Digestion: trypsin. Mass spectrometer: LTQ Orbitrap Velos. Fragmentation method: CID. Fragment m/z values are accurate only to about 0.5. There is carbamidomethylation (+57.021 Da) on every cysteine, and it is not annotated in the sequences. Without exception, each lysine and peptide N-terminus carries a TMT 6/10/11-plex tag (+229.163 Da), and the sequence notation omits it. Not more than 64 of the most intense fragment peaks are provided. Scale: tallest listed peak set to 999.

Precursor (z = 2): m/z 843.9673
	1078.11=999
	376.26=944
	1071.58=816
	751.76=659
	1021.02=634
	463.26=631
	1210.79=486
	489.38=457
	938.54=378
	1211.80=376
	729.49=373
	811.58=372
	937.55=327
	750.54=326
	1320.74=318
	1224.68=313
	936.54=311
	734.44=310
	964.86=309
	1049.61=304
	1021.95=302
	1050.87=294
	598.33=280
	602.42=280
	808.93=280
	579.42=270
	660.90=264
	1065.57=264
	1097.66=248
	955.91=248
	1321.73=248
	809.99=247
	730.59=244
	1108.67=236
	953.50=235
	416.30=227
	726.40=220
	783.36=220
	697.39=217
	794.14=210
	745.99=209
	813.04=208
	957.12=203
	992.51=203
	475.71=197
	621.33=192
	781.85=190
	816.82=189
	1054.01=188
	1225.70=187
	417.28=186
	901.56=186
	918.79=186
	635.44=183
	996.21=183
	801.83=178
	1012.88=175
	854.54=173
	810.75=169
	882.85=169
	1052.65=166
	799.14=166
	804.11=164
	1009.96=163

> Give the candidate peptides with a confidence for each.
WYFQVVGDSK, probability 99%

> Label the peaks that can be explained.
y1 = 376.26, y2 = 463.26, b8 = 1224.68, y5 = 734.44, b2 = 579.42, y8 = 1108.67, b5 = 953.50, b1 = 416.30, b3 = 726.40, b8 iso1 = 1225.70, y4 = 635.44, b4 = 854.54, b6 = 1052.65